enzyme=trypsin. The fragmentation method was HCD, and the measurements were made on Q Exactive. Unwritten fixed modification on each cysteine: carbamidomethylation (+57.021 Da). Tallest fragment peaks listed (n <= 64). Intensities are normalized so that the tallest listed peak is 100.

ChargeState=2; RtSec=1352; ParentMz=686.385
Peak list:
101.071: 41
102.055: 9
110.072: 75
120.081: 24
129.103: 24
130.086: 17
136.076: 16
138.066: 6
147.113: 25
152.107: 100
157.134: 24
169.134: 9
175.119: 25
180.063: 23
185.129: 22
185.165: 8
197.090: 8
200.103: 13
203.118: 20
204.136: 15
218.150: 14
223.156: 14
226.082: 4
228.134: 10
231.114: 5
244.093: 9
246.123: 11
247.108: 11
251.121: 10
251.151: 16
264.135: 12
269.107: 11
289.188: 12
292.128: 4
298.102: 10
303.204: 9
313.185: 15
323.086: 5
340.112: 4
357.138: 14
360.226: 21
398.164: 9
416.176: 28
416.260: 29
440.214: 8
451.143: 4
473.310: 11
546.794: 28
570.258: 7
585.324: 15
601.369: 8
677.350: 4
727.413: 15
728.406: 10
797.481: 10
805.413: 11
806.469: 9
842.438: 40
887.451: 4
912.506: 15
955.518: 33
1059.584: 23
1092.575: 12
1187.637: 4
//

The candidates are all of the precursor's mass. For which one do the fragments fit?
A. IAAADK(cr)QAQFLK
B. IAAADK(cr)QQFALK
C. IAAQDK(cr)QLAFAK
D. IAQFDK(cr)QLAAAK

Choose D, IAQFDK(cr)QLAAAK.

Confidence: high
Marked peaks: 101.07 -> Q immonium; 120.08 -> F immonium; 129.10 -> y1-H2O; 130.09 -> y1-NH3; 147.11 -> y1; 157.13 -> a2; 185.13 -> b2; 218.15 -> y2; 289.19 -> y3; 313.19 -> b3; 360.23 -> y4; 440.21 -> internal DK(cr)Q; 473.31 -> y5; 585.32 -> y10-H2O(2+); 601.37 -> y6; 797.48 -> y7; 912.51 -> y8; 1059.58 -> y9; 1187.64 -> y10